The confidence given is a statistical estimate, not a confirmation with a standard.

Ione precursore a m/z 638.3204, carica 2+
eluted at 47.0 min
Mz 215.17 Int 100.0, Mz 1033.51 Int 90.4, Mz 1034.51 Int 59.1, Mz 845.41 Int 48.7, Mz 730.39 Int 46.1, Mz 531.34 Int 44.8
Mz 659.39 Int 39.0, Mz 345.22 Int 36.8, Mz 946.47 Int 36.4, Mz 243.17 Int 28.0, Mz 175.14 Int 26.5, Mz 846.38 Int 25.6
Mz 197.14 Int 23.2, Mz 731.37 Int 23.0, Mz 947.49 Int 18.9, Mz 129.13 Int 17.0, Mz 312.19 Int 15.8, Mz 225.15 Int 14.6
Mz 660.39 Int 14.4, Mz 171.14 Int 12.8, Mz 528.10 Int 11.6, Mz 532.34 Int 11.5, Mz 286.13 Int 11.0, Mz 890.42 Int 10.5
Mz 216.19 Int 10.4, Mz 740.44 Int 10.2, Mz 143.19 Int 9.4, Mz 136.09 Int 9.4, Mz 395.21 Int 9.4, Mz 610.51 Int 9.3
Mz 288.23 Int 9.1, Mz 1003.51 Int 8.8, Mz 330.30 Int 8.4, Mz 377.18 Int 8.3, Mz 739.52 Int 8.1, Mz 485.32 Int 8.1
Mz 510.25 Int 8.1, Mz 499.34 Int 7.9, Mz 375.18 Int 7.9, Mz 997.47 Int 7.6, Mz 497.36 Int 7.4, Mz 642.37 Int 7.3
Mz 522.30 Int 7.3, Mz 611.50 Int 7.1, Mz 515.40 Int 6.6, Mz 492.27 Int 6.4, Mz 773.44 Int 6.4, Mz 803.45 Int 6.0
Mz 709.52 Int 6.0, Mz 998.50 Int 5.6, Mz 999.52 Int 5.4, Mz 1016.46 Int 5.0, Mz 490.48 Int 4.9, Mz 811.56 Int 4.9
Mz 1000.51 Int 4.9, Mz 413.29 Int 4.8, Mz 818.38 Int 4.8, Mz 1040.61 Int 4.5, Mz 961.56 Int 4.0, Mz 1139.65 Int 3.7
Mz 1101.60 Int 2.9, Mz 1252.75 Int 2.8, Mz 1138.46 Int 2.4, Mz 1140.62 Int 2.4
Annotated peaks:
175.14  y1 +R
288.23  y2 +I
345.22  y3 +G
531.34  y4 +W
659.39  y5 +Q
730.39  y6 +A
845.41  y7 +D
946.47  y8 +T
1033.51  y9 +S
243.17  b2 +EL
1101.60  b10
642.37  y5-17
1016.46  y9-17
225.15  b2-18
312.19  b3-18
413.29  b4-18
215.17  a2
330.30  b3 or y5^2+
532.34  y4 isotope
660.39  y5 isotope
731.37  y6 isotope
846.38  y7 isotope
947.49  y8 isotope
1034.51  y9 isotope
Leading candidate: ELSTDAQWGIR
Confidence in the match: 0.99
Modifications: none
Chemical formula: C55H86N16O19
Calculated monoisotopic mass: 1274.6255 Da
Explained intensity: 70%
Bond coverage: 9 of 10
From protein: Kinetochore-associated protein 1 (KNTC1, P50748)
Protein positions: 1400-1410
Protein's organism: Homo sapiens
Neutral mass: 1274.626 Da

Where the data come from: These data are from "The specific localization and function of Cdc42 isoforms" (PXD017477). Sample source (organism): Homo sapiens. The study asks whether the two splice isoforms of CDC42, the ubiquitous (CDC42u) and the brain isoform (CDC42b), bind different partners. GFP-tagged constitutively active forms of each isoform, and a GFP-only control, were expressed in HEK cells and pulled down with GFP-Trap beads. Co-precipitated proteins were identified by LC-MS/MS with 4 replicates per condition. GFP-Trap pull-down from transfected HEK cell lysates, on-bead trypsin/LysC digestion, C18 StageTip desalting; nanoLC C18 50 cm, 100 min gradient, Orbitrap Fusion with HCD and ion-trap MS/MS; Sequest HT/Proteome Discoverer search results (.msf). Sample conditions: strain: HEK; material: cell lysate; extract: GFP-Trap immunoprecipitation, on-bead trypsin/LysC digest; time: 2 days after transfection. Digestion: trypsin. Spectra were acquired by HCD fragmentation; the instrument was Orbitrap Fusion. The fragment scans are low resolution (about ±0.5 m/z).